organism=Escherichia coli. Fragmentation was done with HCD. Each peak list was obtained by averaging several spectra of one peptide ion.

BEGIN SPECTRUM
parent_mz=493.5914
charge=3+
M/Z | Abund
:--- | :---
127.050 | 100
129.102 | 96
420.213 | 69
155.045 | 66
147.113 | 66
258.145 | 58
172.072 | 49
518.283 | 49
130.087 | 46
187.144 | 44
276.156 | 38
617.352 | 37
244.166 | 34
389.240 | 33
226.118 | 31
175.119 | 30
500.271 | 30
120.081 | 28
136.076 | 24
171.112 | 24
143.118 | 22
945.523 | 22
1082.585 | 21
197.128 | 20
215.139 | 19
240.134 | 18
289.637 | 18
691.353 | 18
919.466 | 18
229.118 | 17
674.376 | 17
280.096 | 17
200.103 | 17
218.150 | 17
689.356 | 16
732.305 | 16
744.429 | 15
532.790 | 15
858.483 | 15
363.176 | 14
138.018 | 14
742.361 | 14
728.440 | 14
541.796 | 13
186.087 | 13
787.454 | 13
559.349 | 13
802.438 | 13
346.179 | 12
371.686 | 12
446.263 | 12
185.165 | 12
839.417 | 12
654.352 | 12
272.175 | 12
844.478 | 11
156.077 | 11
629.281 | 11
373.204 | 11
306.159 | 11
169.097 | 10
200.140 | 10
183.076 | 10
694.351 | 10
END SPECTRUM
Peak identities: y1 at 147.113, y2 at 276.156, y3 at 389.240, y4 at 518.283, y5 at 617.352, y7 at 844.478, y8 at 945.523, y9 at 1082.585, y9^2 at 541.796, y11^2 at 654.352, b2 at 172.072, y1-H2O at 129.102, y1-NH3 at 130.087, y2-H2O at 258.145, y4-H2O at 500.271, y9-H2O^2 at 532.790, b2-NH3 at 155.045, b7-NH3 at 732.305, PQH internal at 363.176, PQHTNL internal at 691.353
Call: GNPQHTNLVEIEK (prob. 99%)
Formula: C63H103N19O22
Calculated monoisotopic mass: 1477.7525 Da
Matched intensity: 45%
Bonds covered: 9 of 12
From protein: Putative dimethyl sulfoxide reductase chain YnfE (ynfE, P77374)
Residues: 795-807
Protein's organism: Escherichia coli
Residues the ladder does not order: G1-N2, P3-Q4, N7-L8